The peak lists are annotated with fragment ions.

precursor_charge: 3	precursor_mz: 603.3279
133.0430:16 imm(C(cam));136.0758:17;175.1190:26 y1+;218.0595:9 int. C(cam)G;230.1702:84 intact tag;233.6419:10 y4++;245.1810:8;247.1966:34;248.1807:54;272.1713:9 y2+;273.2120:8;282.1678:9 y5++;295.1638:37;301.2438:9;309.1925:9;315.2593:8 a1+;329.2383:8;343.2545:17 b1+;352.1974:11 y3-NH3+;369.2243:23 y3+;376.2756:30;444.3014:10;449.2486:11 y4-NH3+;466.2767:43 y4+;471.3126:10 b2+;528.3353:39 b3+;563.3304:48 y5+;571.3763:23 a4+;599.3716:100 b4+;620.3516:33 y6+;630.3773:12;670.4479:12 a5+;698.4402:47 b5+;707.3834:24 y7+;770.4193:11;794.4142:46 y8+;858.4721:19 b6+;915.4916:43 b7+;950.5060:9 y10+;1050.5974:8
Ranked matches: {"(tmt)-LQGAVC(cam)GVSSGPPPPR": "99%"}
Modified residues: a TMT 6/10/11-plex tag on the N-terminus and carbamidomethylation on C6 | Formula: C75[13C]4H131N22[15N]O23S | Calculated mass: 1806.9613 Da | Error: +0.3 ppm | Matched intensity: 74% | Bonds covered: 15 of 15 | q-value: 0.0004 | Protein match: C-type mannose receptor 2 (MRC2, Q9UBG0) | Location: 1238-1253 | Neutral mass: 1806.962 Da

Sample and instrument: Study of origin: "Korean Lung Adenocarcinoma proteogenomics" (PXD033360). The origin of the sample is Homo sapiens. Enzyme used for proteolysis: trypsin. Spectra from Q Exactive, fragmentation method HCD.